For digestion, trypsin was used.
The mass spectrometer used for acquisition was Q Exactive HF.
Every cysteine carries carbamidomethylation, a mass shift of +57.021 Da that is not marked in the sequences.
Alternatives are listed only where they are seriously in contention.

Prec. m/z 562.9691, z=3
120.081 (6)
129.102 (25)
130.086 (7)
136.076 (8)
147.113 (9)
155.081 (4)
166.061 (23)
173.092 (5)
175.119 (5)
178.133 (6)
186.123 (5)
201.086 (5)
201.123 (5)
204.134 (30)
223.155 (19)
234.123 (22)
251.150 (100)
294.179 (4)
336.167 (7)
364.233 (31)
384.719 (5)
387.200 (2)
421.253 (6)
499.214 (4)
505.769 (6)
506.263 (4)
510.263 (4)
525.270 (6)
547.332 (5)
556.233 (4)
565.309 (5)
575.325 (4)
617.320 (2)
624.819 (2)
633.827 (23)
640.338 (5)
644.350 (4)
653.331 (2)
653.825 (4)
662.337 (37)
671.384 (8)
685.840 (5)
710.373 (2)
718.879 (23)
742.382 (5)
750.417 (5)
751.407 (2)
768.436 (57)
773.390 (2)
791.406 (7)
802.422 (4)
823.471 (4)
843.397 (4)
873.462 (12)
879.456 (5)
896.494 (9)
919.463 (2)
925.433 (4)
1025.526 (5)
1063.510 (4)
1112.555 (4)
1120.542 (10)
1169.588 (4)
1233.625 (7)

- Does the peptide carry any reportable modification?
  No, none to report.

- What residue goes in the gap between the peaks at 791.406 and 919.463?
  Peak-to-peak difference 128.057; matches glutamine (Q), residue mass 128.059.

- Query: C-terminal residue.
  Residue: lysine (K).

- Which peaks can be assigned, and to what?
  129.10: y1-H2O
130.09: y1-NH3
147.11: y1
155.08: internal GP
186.12: y2-H2O
204.13: y2
223.16: a2
251.15: b2
364.23: b3
384.72: y7^2
387.20: b8-H2O^2
421.25: b4
499.21: internal PGSEQ
525.27: y15^3
547.33: a6
565.31: internal PPRVD
575.33: b6
624.82: y12-H2O^2
633.83: y12^2
644.35: b7-H2O
653.33: y13-H2O^2
653.83: y13-NH3^2
662.34: y13^2
671.38: y6
718.88: y14^2
742.38: b14^2
750.42: y7-H2O
751.41: y7-NH3
768.44: y7
773.39: b8-H2O
791.41: b8
896.49: y8
919.46: b9
1025.53: y9
1169.59: y11

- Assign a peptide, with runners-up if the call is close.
  - LHLGPGSEQPPRVDGK (0.99)